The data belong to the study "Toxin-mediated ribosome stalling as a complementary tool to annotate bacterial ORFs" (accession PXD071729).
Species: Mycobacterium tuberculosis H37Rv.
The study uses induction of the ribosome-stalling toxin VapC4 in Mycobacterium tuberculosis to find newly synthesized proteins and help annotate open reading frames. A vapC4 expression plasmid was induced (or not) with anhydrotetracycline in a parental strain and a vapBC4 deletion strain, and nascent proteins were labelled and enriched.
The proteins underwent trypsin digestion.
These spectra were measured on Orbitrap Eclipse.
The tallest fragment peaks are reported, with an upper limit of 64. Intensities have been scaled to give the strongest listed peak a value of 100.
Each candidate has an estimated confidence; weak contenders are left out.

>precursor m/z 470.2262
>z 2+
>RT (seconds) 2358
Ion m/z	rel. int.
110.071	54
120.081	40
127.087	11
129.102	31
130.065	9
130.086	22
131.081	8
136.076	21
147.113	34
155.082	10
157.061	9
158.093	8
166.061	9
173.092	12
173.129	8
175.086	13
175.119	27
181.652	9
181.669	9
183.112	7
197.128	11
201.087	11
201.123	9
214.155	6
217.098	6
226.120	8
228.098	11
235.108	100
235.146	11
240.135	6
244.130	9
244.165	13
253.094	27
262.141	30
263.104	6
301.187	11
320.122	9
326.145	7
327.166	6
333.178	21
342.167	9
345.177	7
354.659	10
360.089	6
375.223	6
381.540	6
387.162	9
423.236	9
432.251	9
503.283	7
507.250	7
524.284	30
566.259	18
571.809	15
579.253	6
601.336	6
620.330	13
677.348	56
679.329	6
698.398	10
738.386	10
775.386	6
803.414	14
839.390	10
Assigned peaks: y(1) 147.113, y(2) 262.141, y(3) 333.178, y(4) 432.251, y(6) 620.330, y(7) 677.348, b(2) 263.104, b(3) 320.122, y(1)-H2O 129.102, y(1)-NH3 130.086, y(2)-H2O 244.130, a(2) 235.108, internal-GSTV 345.177, imm F 120.081
Candidate: DFGSTVADK, 99%
Modifications: none
Elemental formula: C40H62N10O16
Mass error: +3.5 ppm
Share of listed intensity explained: 41%
Bonds covered: 6 of 8
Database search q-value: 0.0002
Protein: Formyltetrahydrofolate deformylase (purU, P9WHM3)
Organism: Mycobacterium tuberculosis